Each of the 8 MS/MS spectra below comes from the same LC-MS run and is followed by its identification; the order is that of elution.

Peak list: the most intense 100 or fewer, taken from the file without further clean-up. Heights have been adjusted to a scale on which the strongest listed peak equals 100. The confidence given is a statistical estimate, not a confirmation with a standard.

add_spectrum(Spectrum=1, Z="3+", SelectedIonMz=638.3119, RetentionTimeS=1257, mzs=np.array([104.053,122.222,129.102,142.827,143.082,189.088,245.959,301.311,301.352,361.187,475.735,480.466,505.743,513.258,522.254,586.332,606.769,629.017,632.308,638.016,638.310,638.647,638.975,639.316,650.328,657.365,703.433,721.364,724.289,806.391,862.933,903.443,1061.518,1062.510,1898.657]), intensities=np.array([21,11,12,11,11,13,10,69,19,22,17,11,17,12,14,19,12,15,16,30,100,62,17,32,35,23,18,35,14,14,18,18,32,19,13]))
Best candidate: STIQRSTETGMAAEM(ox)RK
Assignment confidence: 90%
Competing matches: none found
PTMs: oxidation on M15 | Observed mass: 1911.914 Da
Fragment ions: [(104.053, "Imm-M"), (129.102, "y1-H2O"), (143.082, "AA internal"), (189.088, "b2"), (361.187, "y6²⁺"), (505.743, "y9²⁺"), (522.254, "b10-H2O²⁺"), (586.332, "b5"), (632.308, "b12²⁺"), (638.310, "p³⁺"), (638.647, "p³⁺ M+1"), (650.328, "y5"), (657.365, "y6-CH4SO"), (721.364, "y6"), (806.391, "y14²⁺"), (862.933, "y15²⁺"), (903.443, "b8"), (1061.518, "b10")]

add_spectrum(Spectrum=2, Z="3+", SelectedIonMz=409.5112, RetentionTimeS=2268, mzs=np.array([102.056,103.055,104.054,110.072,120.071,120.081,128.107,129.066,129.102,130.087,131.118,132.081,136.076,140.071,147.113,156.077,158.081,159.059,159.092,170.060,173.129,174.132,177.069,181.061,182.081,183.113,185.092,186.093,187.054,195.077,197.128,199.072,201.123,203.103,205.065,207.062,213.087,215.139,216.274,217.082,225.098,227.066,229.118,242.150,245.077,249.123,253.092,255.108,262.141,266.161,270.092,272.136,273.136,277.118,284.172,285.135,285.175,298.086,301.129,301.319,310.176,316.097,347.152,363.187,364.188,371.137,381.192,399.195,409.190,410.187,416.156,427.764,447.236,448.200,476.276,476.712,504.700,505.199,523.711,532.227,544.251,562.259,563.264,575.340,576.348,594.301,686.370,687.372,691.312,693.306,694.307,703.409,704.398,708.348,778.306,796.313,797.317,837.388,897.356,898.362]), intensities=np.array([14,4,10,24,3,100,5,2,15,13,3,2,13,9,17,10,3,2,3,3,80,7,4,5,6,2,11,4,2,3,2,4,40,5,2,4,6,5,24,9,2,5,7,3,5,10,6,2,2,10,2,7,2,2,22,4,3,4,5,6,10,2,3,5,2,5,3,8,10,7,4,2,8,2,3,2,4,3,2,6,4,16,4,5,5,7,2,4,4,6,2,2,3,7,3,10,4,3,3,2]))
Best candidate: SLETCMYDHK
Assignment confidence: 99%
Competing matches: none found
PTMs: none | Observed mass: 1225.512 Da
Fragment ions: [(102.056, "Imm-E"), (104.054, "Imm-M"), (110.072, "Imm-H"), (129.102, "y1-H2O"), (130.087, "y1-NH3"), (136.076, "Imm-Y"), (147.113, "y1"), (173.129, "a2"), (174.132, "a2 M+1"), (183.113, "b2-H2O"), (201.123, "b2"), (266.161, "y2-H2O"), (284.172, "y2"), (285.175, "y2 M+1"), (347.152, "y5²⁺"), (381.192, "y3-H2O"), (399.195, "y3"), (416.156, "YDH internal"), (504.700, "y8-H2O²⁺"), (505.199, "y8-H2O²⁺ M+1"), (544.251, "y4-H2O"), (562.259, "y4"), (563.264, "y4 M+1"), (693.306, "y5"), (694.307, "y5 M+1"), (778.306, "y6-H2O"), (796.313, "y6"), (797.317, "y6 M+1"), (897.356, "y7"), (898.362, "y7 M+1")]
Probably mixed in: FEDENFHYK/3 at m/z 410.18, with b2 277.118, y2 310.176, y3 447.236, y4 594.301, y5 708.348, y6 837.388

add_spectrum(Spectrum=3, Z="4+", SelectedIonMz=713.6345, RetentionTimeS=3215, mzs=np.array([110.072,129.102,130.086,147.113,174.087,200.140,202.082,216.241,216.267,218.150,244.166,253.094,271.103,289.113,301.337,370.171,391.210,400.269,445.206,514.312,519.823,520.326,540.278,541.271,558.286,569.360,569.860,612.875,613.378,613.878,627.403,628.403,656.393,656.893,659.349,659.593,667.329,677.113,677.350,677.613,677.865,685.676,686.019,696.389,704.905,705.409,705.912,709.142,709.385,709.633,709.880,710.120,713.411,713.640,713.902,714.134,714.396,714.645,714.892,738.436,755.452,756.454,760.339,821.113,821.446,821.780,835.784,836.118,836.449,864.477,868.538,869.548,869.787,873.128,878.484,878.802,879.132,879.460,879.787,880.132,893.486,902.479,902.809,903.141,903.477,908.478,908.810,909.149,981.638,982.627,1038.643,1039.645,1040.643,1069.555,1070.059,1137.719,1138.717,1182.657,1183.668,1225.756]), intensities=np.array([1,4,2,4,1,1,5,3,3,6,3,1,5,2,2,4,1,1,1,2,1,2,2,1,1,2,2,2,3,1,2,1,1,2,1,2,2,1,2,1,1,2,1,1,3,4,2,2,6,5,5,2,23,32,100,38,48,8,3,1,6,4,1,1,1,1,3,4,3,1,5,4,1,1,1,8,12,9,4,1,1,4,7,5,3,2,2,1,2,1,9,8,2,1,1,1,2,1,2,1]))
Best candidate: FSRPLLPSAATRLSQEEQVRTHEAK
Assignment confidence: 90%
Competing matches: none found
PTMs: none | Observed mass: 2850.509 Da
Fragment ions: [(110.072, "Imm-H"), (129.102, "y1-H2O"), (130.086, "y1-NH3"), (147.113, "y1"), (200.140, "y2-H2O"), (218.150, "y2"), (391.210, "b3"), (540.278, "y9-H2O²⁺"), (709.142, "p-H2O⁴⁺"), (709.385, "p-NH3⁴⁺"), (709.633, "p-NH3⁴⁺ M+1"), (709.880, "p-NH3⁴⁺ M+2"), (713.640, "p⁴⁺"), (821.113, "y22³⁺"), (821.446, "y22³⁺ M+1"), (821.780, "y22³⁺ M+2"), (835.784, "b22³⁺"), (836.118, "b22³⁺ M+1"), (836.449, "b22³⁺ M+2"), (878.802, "b23³⁺"), (879.132, "b23³⁺ M+1"), (879.460, "b23³⁺ M+2"), (879.787, "b23³⁺ M+3"), (902.479, "b24³⁺"), (902.809, "b24³⁺ M+1"), (903.141, "b24³⁺ M+2"), (903.477, "b24³⁺ M+3"), (1069.555, "y19²⁺"), (1070.059, "y19²⁺ M+1"), (1182.657, "y21²⁺")]
Probably mixed in: NSSVGLIQLNRPK/2 at m/z 713.41, with b2 202.082, y2 244.166, b3 289.113, y3 400.269, b5 445.206, y4 514.312, b6 558.286, y6 755.452, y7 868.538, y9 1038.643, y10 1137.719

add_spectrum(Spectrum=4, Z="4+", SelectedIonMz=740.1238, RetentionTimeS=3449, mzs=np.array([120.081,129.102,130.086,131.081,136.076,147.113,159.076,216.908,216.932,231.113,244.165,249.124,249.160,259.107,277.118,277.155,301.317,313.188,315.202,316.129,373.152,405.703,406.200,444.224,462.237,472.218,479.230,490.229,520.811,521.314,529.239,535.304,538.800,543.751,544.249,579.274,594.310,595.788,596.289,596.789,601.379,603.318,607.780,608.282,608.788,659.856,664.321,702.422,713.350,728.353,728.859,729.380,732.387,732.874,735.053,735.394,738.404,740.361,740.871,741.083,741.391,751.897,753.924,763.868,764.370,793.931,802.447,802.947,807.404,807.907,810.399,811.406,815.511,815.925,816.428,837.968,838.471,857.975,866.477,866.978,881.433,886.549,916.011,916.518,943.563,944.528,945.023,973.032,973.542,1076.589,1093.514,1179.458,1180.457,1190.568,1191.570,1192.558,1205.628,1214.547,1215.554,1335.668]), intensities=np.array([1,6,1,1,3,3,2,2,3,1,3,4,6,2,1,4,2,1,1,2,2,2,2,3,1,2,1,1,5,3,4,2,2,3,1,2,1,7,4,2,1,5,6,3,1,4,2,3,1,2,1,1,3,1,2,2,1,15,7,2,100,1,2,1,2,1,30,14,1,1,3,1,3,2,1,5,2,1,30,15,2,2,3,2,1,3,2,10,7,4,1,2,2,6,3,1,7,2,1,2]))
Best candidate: SASPHRSAYEAGIQALKPPDAPGPDEAPK
Assignment confidence: 99%
Competing matches: none found
PTMs: none | Observed mass: 2956.466 Da
Fragment ions: [(129.102, "y1-H2O"), (130.086, "y1-NH3"), (131.081, "a2"), (136.076, "Imm-Y"), (147.113, "y1"), (159.076, "b2"), (244.165, "y2"), (313.188, "IQA internal"), (315.202, "y3"), (405.703, "y8²⁺"), (479.230, "b9²⁺"), (543.751, "b10²⁺"), (544.249, "b10²⁺ M+1"), (579.274, "b11²⁺"), (595.788, "y12²⁺"), (596.289, "y12²⁺ M+1"), (596.789, "y12²⁺ M+2"), (607.780, "b12²⁺"), (608.282, "b12²⁺ M+1"), (608.788, "b12²⁺ M+2"), (664.321, "b13²⁺"), (713.350, "y7"), (728.353, "b14²⁺"), (728.859, "b14²⁺ M+1"), (751.897, "y15²⁺"), (763.868, "b15²⁺"), (764.370, "b15²⁺ M+1"), (807.404, "y16-NH3²⁺"), (807.907, "y16-NH3²⁺ M+1"), (810.399, "y8"), (811.406, "y8 M+1"), (815.925, "y16²⁺"), (816.428, "y16²⁺ M+1"), (881.433, "y9"), (1093.514, "y11"), (1190.568, "y12"), (1191.570, "y12 M+1"), (1214.547, "b12"), (1215.554, "b12 M+1")]

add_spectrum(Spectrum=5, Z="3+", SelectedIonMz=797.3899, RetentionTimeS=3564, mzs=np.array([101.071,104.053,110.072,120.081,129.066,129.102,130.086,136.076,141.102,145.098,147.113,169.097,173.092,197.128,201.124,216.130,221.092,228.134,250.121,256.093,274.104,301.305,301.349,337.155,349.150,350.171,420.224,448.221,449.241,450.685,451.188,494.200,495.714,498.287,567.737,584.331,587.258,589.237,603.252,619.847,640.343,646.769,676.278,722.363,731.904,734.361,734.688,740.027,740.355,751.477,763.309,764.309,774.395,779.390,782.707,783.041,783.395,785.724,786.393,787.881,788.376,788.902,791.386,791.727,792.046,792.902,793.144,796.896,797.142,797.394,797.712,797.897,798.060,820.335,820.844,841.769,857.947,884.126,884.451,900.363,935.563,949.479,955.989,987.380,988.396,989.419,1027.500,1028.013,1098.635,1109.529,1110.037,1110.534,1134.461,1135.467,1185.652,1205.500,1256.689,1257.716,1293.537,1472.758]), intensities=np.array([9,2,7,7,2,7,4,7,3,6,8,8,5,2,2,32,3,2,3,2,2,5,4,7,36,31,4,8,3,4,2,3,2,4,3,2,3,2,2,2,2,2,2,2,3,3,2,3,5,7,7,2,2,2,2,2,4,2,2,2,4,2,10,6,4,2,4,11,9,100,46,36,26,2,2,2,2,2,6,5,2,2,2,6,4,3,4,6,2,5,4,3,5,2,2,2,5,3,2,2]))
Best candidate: TAPVRLLPSYSAFSHSSHDSCK
Assignment confidence: 99%
Competing matches: none found
PTMs: none | Observed mass: 2389.148 Da
Fragment ions: [(110.072, "Imm-H"), (120.081, "Imm-F"), (129.102, "y1-H2O"), (130.086, "y1-NH3"), (136.076, "Imm-Y"), (145.098, "a2"), (147.113, "y1"), (173.092, "b2"), (250.121, "y2"), (337.155, "y3"), (450.685, "y8²⁺"), (451.188, "y8²⁺ M+1"), (494.200, "y9²⁺"), (567.737, "y10²⁺"), (584.331, "b11-H2O²⁺"), (589.237, "y5"), (603.252, "y11²⁺"), (619.847, "b12-H2O²⁺"), (646.769, "y12²⁺"), (676.278, "y6"), (740.027, "y20³⁺"), (751.477, "b7"), (763.309, "y7"), (764.309, "y7 M+1"), (791.386, "p-H2O³⁺"), (791.727, "p-H2O³⁺ M+1"), (820.335, "y15²⁺"), (857.947, "b16²⁺"), (900.363, "y8"), (935.563, "b9"), (987.380, "y9"), (1027.500, "b19²⁺"), (1098.635, "b10"), (1109.529, "y20²⁺"), (1110.037, "y20²⁺ M+1"), (1110.534, "y20²⁺ M+2"), (1134.461, "y10"), (1135.467, "y10 M+1"), (1185.652, "b11"), (1205.500, "y11"), (1256.689, "b12"), (1472.758, "b14-H2O")]

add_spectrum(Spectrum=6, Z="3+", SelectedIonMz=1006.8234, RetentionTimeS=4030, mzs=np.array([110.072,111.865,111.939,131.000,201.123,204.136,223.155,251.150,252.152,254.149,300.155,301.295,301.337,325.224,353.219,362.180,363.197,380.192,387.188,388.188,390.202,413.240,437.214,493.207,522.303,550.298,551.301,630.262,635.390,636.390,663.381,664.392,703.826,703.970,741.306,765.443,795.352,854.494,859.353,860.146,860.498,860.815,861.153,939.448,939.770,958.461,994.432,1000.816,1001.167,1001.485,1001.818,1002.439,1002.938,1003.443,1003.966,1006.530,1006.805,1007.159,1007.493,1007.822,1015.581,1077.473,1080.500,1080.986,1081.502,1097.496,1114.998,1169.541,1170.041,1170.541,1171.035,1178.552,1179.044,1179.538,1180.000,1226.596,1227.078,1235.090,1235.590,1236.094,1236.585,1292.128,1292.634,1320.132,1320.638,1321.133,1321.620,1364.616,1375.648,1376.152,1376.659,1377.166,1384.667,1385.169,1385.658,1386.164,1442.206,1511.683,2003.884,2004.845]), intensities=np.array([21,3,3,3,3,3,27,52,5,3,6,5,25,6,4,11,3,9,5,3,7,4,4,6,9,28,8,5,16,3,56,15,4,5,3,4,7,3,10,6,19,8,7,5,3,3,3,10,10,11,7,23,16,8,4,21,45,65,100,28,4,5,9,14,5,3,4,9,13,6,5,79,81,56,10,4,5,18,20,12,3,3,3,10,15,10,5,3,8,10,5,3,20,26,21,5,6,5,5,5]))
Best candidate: HLEGLLPVGVPTTDTQRTEDTQHCGEGK
Assignment confidence: 90%
Competing matches: none found
PTMs: none | Observed mass: 3017.448 Da
Fragment ions: [(110.072, "Imm-H"), (204.136, "y2"), (223.155, "a2"), (251.150, "b2"), (252.152, "b2 M+1"), (254.149, "PVG internal"), (300.155, "LEG internal"), (353.219, "PVGV internal"), (362.180, "b3-H2O"), (380.192, "b3"), (390.202, "y4"), (413.240, "LEGL internal"), (437.214, "b4"), (493.207, "y5"), (522.303, "a5"), (550.298, "b5"), (551.301, "b5 M+1"), (630.262, "y6"), (635.390, "a6"), (636.390, "a6 M+1"), (663.381, "b6"), (741.306, "y7-NH3"), (795.352, "y14²⁺"), (1000.816, "p-H2O³⁺"), (1001.167, "p-NH3³⁺"), (1002.439, "y18²⁺"), (1002.938, "y18²⁺ M+1"), (1003.443, "y18²⁺ M+2"), (1015.581, "b10"), (1080.500, "y20²⁺"), (1169.541, "y22-H2O²⁺"), (1170.041, "y22-H2O²⁺ M+1"), (1170.541, "y22-H2O²⁺ M+2"), (1171.035, "y22-H2O²⁺ M+3"), (1178.552, "y22²⁺"), (1179.044, "y22²⁺ M+1"), (1179.538, "y22²⁺ M+2"), (1226.596, "y23-NH3²⁺"), (1235.090, "y23²⁺"), (1235.590, "y23²⁺ M+1"), (1236.094, "y23²⁺ M+2"), (1236.585, "y23²⁺ M+3"), (1320.132, "y25²⁺"), (1320.638, "y25²⁺ M+1"), (1321.133, "y25²⁺ M+2"), (1375.648, "y26-H2O²⁺"), (1376.152, "y26-H2O²⁺ M+1"), (1376.659, "y26-H2O²⁺ M+2"), (1377.166, "y26-H2O²⁺ M+3"), (1384.667, "y26²⁺"), (1385.169, "y26²⁺ M+1"), (2003.884, "y18")]

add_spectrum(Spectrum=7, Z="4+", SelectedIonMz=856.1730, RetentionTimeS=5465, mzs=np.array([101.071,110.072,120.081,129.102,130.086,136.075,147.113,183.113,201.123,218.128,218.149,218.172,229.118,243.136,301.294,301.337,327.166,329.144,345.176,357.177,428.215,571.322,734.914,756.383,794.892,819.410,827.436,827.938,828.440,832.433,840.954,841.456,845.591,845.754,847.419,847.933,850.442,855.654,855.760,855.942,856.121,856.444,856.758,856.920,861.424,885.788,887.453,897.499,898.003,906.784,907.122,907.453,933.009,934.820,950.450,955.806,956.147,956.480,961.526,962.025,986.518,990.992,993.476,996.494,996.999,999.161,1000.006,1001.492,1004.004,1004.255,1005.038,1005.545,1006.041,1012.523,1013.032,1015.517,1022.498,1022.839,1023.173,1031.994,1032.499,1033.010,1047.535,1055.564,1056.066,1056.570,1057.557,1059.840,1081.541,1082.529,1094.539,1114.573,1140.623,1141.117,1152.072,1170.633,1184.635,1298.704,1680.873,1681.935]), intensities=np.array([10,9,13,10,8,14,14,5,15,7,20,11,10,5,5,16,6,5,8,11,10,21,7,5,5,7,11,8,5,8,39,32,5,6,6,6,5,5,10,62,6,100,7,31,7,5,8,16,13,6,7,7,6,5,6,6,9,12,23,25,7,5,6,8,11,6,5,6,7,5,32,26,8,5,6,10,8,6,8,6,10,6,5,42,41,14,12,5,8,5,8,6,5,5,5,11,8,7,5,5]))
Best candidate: VEQAEFSELNLVAHADGTYAVDM(ox)QVLRNGTK
Assignment confidence: 90%
Competing matches: none found
PTMs: oxidation on M23 | Observed mass: 3420.663 Da
Fragment ions: [(101.071, "Imm-Q"), (110.072, "Imm-H"), (120.081, "Imm-F"), (129.102, "y1-H2O"), (130.086, "y1-NH3"), (136.075, "Imm-Y"), (147.113, "y1"), (201.123, "a2"), (229.118, "b2"), (357.177, "b3"), (428.215, "b4"), (906.784, "y25³⁺"), (907.122, "y25³⁺ M+1"), (907.453, "y25³⁺ M+2"), (955.806, "y26³⁺"), (956.147, "y26³⁺ M+1"), (956.480, "y26³⁺ M+2"), (996.494, "y18²⁺"), (996.999, "y18²⁺ M+1"), (1000.006, "y19-CH4SO²⁺"), (1022.498, "y28³⁺"), (1022.839, "y28³⁺ M+1"), (1023.173, "y28³⁺ M+2"), (1031.994, "y19²⁺"), (1032.499, "y19²⁺ M+1"), (1033.010, "y19²⁺ M+2"), (1081.541, "y20²⁺")]

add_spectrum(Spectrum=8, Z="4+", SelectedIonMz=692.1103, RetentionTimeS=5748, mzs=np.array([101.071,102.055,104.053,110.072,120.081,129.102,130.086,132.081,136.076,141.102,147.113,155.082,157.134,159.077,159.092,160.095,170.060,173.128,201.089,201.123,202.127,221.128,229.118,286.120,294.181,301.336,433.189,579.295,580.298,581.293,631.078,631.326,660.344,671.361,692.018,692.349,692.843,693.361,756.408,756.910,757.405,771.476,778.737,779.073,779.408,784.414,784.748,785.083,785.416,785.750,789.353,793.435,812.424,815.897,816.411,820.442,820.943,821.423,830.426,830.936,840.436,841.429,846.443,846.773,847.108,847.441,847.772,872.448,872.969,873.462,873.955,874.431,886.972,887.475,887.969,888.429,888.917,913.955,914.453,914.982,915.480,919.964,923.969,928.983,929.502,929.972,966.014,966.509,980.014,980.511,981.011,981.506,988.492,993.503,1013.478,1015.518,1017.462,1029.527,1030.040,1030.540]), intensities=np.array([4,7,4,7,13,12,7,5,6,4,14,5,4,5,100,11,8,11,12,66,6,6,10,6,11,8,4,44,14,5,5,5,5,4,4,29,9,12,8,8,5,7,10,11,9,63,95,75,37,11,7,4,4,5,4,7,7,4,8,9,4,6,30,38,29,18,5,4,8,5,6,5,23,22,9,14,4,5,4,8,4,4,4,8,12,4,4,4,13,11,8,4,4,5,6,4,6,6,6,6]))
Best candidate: DIWPTRDEIQAVERQHVIPGMFK
Assignment confidence: 99%
Competing matches: none found
PTMs: none | Observed mass: 2764.412 Da
Fragment ions: [(101.071, "Imm-Q"), (102.055, "Imm-E"), (104.053, "Imm-M"), (110.072, "Imm-H"), (120.081, "Imm-F"), (129.102, "y1-H2O"), (130.086, "y1-NH3"), (147.113, "y1"), (155.082, "PG internal"), (159.092, "Imm-W"), (160.095, "Imm-W M+1"), (201.123, "a2"), (202.127, "a2 M+1"), (229.118, "b2"), (286.120, "PGM internal"), (294.181, "y2"), (433.189, "PGMF internal"), (579.295, "y5"), (580.298, "y5 M+1"), (671.361, "y11²⁺"), (756.408, "y13²⁺"), (756.910, "y13²⁺ M+1"), (757.405, "y13²⁺ M+2"), (784.414, "y20³⁺"), (784.748, "y20³⁺ M+1"), (785.083, "y20³⁺ M+2"), (785.416, "y20³⁺ M+3"), (820.442, "y14²⁺"), (820.943, "y14²⁺ M+1"), (846.443, "y21³⁺"), (846.773, "y21³⁺ M+1"), (847.108, "y21³⁺ M+2"), (847.441, "y21³⁺ M+3"), (1013.478, "b8")]

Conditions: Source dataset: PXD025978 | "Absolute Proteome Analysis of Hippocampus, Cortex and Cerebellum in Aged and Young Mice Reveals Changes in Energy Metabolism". The specimen is from Mus musculus. Recorded for this sample: strain: C57BL/10J; extract: SDS lysate, MED FASP LysC and trypsin digest. enzyme=trypsin. Recorded with HCD fragmentation (instrument: Q Exactive HF).